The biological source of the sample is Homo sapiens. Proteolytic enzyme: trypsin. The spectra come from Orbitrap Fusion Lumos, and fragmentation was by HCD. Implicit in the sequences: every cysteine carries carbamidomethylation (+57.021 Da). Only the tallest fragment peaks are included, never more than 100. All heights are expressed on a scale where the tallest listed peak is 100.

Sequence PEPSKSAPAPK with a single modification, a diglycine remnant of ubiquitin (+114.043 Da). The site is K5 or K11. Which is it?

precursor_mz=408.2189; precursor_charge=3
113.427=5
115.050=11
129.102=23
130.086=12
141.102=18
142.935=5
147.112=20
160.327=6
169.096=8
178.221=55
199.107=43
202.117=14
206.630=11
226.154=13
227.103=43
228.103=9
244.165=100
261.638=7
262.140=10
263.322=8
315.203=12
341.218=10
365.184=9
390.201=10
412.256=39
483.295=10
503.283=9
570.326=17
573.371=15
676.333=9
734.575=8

K5 fits y1+ at 147.112, y2+ at 244.165 and y4+ at 412.256; the alternative, K11, fails to. It is on K5, making the peptide PEPSK[GG]SAPAPK.

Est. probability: 99%
Marked peaks: [(129.10, "y1-H2O+"), (130.09, "y1-NH3+"), (141.10, "internal-AP-CO"), (147.11, "y1+"), (169.10, "internal-AP"), (199.11, "a2+"), (206.63, "y4++"), (226.15, "y2-H2O+"), (227.10, "b2+"), (244.17, "y2+"), (315.20, "y3+"), (412.26, "y4+"), (483.30, "y5+"), (570.33, "y6+")]